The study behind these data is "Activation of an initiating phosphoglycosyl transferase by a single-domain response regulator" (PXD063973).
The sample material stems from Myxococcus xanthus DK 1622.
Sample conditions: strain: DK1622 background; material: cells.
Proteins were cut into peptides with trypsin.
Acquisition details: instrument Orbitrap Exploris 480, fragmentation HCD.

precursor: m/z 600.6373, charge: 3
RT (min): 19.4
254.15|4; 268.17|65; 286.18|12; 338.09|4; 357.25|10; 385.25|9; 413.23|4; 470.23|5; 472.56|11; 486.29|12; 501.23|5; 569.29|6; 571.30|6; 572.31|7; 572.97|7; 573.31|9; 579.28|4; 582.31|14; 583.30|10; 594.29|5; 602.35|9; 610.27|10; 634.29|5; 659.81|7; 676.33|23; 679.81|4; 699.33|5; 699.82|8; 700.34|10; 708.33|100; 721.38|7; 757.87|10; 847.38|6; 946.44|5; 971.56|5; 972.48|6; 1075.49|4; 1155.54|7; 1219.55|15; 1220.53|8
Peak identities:
254.15: internal PVG
268.17: b3-H2O
286.18: b3
357.25: a4
385.25: b4
413.23: y3
470.23: internal PVGSE
569.29: internal PVGSEV
571.30: y5
610.27: y11²⁺
659.81: y12²⁺
676.33: y13-CH4SO²⁺
699.33: y13-H2O²⁺
699.82: y13-NH3²⁺
700.34: y6
708.33: y13²⁺
757.87: y14²⁺
847.38: y7
946.44: y8
1075.49: y9
1155.54: y11-CH4SO
1219.55: y11
Likeliest peptide: ATLVPVGSEVM(ox)EGTTHR
Certainty: 99%
Molecular formula: C75H126N22O27S
Precursor error: +1.0 ppm
Share of listed intensity explained: 72%
Bonds covered: 10 of 16
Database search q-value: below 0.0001
Protein: Serine aminopeptidase S33 domain-containing protein (MXAN_3284, Q1D790)
Residues: 11-27
Organism: Myxococcus xanthus
Neutral mass: 1798.890 Da
Stretches of unproven order: A1-L3, G7-S8, G13-T14, T15-R17